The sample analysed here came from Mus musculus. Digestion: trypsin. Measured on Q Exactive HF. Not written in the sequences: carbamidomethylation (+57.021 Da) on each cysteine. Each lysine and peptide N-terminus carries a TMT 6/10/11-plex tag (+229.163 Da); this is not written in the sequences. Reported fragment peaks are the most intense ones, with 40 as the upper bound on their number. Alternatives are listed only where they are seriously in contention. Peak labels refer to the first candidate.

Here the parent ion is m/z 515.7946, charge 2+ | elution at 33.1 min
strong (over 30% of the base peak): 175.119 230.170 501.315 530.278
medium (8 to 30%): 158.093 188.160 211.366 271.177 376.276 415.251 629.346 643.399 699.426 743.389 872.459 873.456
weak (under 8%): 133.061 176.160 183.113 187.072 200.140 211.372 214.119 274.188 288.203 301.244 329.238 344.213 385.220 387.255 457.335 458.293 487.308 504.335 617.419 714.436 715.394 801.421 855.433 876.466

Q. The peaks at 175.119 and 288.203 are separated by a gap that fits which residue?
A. gap=113.084; residue=leucine or isoleucine (L/I); residue mass=113.084

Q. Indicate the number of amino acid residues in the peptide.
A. Residue count: 8.

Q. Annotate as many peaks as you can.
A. y1 +R at 175.12; y2 +I at 288.20; y4 +VN at 501.32; b2 +GG at 344.21; b3 +A at 415.25; b4 +D at 530.28; b5 +V at 629.35; b6 +N at 743.39; y1-NH3 at 158.09; y2-NH3 at 271.18; y3-NH3 at 385.22; a3 at 387.26; a6 at 715.39; int. AD at 187.07; int. VN at 214.12; cleaved tag at 230.17

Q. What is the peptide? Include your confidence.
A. GGADVNIR
Chance of being right: 0.99

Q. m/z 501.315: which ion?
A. The signal at m/z 501.315 is annotated y4: the last 4 residues (VNIR), charge 1+.

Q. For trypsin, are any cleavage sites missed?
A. No missed cleavages.